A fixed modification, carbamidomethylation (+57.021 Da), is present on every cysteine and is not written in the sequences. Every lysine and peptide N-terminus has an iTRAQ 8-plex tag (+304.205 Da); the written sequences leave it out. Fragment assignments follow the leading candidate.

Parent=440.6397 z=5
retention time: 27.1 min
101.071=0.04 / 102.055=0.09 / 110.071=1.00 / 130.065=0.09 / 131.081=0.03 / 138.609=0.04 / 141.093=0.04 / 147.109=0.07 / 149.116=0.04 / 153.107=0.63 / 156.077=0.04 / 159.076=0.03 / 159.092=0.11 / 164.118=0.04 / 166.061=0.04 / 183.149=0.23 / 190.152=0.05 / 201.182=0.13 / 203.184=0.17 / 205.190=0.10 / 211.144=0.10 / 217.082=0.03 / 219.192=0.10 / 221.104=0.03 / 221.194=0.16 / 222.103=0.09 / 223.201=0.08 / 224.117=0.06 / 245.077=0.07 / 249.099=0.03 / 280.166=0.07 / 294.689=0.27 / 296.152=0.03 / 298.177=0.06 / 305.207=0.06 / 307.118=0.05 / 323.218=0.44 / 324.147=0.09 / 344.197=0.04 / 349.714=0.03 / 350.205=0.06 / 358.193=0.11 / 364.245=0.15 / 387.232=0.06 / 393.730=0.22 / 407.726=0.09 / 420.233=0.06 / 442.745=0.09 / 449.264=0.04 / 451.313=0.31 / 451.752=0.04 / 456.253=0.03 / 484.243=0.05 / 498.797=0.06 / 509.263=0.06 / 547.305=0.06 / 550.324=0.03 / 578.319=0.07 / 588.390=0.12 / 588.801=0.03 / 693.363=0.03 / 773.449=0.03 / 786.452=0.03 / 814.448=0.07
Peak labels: 101.071 = immonium Q, 102.055 = immonium E, 110.071 = immonium H, 159.092 = immonium W, 294.689 = y2++, 305.207 = tag ion, 350.205 = y3-NH3++, 387.232 = y4++, 407.726 = b4++, 442.745 = y5-H2O++, 451.313 = y1, 451.752 = y5++, 456.253 = b5++, 509.263 = y6++, 547.305 = b7-H2O++, 693.363 = y10++, 773.449 = y4, 786.452 = a4, 814.448 = b4
Peptide call: VSWHPLSADEGQHK
Confidence: near certain
PTMs: only the fixed ones | Formula: C84[13C]14H151N27[15N]2O28 | Precursor error: -3.3 ppm | Bonds covered: 7 of 13 | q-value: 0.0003 | Measured neutral mass: 2198.162 Da | Residues the ladder does not order: V1-H4, L6-A8, G11-Q12

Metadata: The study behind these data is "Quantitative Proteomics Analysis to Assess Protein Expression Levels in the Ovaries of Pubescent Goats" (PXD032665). The origin of the sample is Capra hircus. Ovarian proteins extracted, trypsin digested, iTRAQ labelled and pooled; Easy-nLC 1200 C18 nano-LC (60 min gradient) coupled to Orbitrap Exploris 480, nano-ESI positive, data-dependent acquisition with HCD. Sample conditions: strain: Anhui white goat; material: ovary; itraq mix: prepubertal and pubertal ovaries. Digestion was done with trypsin.